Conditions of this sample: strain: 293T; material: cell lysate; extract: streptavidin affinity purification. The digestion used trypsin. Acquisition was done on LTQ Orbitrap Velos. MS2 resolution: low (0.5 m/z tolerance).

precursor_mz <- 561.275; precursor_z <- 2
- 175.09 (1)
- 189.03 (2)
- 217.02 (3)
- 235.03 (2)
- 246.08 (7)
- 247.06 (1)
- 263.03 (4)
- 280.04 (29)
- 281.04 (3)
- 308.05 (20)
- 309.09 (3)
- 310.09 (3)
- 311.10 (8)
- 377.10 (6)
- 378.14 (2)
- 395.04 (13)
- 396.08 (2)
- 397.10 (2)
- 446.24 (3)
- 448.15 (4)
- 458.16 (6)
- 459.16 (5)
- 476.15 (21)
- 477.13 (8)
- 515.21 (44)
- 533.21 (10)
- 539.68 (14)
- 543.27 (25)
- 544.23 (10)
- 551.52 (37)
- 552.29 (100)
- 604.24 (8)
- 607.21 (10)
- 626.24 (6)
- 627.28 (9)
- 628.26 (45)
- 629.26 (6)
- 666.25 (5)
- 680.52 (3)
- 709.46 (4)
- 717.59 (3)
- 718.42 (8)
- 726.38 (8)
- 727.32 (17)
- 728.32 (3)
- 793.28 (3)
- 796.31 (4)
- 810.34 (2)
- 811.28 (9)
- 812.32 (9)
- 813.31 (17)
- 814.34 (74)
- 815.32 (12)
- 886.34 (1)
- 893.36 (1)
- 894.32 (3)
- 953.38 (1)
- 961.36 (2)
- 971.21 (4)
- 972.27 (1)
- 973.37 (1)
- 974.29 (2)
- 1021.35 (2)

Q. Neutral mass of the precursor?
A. 1120.535 Da, calculated as (m/z − 1.00728) × 2.

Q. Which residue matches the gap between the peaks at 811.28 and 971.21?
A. Subtraction gives 159.93, which matches the residue mass of cysteine (C) with carbamidomethylation (160.03).

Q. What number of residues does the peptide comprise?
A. Its length is 9 residues.

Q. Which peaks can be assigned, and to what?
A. a2 at 280.04 | b2 at 308.05 | y2 at 311.10 | b3-H2O at 377.10 | b3-H2O 13C at 378.14 | b3 at 395.04 | b3 13C at 396.08 | y3 at 458.16 | b4-H2O at 476.15 | b4-H2O 13C at 477.13 | y4 at 515.21 | prec-H2O++ at 552.29 | b5 at 607.21 | y5 at 628.26 | y5 13C at 629.26 | y6 at 727.32 | y6 13C at 728.32 | b7-H2O at 793.28 | y7-H2O at 796.31 | b7 at 811.28 | y7 at 814.34 | y7 13C at 815.32 | y8 at 961.36 | b8 at 971.21 | b8 13C at 972.27

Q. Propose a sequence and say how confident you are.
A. C[Carbamidomethyl]FSVLGFC[Carbamidomethyl]K[Label:2H(4)], probability 99%

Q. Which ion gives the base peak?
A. m/z 552.29, ion prec-H2O++, the whole peptide after loss of water.

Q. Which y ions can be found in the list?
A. y2, y3, y4, y5, y6, y7 and y8.

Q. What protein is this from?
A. X-ray repair cross-complementing protein 5 (XRCC5, P13010), residues 339 to 347.

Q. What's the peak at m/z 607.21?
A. The ion at m/z 607.21 is b5, corresponding to the first 5 residues (CFSVL), charge 1+.